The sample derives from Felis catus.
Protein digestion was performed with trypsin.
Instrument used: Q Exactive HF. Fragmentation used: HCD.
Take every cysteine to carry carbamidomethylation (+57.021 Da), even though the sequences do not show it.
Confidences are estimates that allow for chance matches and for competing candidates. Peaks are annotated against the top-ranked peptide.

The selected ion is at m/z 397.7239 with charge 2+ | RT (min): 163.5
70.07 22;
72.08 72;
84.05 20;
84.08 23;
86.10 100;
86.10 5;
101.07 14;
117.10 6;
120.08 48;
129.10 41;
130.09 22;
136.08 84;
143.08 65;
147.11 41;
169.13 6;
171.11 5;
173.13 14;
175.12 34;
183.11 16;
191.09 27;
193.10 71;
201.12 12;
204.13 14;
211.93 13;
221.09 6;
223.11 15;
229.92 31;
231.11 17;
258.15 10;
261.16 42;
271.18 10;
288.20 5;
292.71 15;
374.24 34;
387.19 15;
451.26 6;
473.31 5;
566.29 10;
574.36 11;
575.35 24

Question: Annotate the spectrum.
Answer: 72.08 is Imm-V, 84.08 is Imm-K-NH3, 86.10 is Imm-L/I, 129.10 is y1-H2O, 130.09 is y1-NH3, 136.08 is Imm-Y, 147.11 is y1, 171.11 is int(LG), 173.13 is int(TV-CO), 183.11 is int(TV-H2O), 193.10 is a2, 201.12 is int(TV), 204.13 is y2, 221.09 is b2, 261.16 is y3, 374.24 is y4, 473.31 is y5, 574.36 is y6

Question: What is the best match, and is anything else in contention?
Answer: GYTVLGGK
Probability correct: 0.99